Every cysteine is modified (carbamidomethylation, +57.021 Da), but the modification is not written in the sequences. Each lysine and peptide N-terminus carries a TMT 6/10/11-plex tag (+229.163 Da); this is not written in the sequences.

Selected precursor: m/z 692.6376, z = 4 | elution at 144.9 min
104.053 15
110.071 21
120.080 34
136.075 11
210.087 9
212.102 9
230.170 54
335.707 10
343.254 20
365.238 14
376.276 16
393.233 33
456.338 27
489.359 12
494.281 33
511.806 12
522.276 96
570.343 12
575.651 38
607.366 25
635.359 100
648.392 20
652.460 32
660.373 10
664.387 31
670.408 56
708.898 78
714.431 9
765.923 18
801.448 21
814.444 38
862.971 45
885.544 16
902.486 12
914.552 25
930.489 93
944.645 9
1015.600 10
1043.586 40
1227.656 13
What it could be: {"ILPVFDEPPNPTDVEETLKR": "very likely, 90%"}
Elemental formula: C120[13C]8H205N27[15N]2O38
Share of listed intensity explained: 43%
Backbone bonds with an ion: 9 of 19
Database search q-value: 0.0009
Organism: Felis catus
Measured neutral mass: 2766.521 Da
Residues the ladder does not order: P3-V4, F5-D6, T12-R20
What each peak is:
104.053 15 ?
110.071 21 ?
120.080 34 imm. F
136.075 11 ?
210.087 9 ?
212.102 9 ?
230.170 54 cleaved tag
335.707 10 ?
343.254 20 b1
365.238 14 ?
376.276 16 ?
393.233 33 ?
456.338 27 b2
489.359 12 ?
494.281 33 y6-NH3^2
511.806 12 ?
522.276 96 ?
570.343 12 ?
575.651 38 y13^3
607.366 25 ?
635.359 100 ?
648.392 20 ?
652.460 32 b4
660.373 10 y9^2
664.387 31 ?
670.408 56 ?
708.898 78 y10^2
714.431 9 ?
765.923 18 y11^2
801.448 21 ?
814.444 38 y12^2
862.971 45 y13^2
885.544 16 ?
902.486 12 ?
914.552 25 b6
930.489 93 ?
944.645 9 ?
1015.600 10 a7
1043.586 40 b7
1227.656 13 ?

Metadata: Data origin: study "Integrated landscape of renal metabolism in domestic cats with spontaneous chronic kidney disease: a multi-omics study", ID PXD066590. Sample species: Felis catus. Experimental condition: material: kidney medulla. Protein cleavage by trypsin. Analysis was carried out on Orbitrap Fusion Lumos.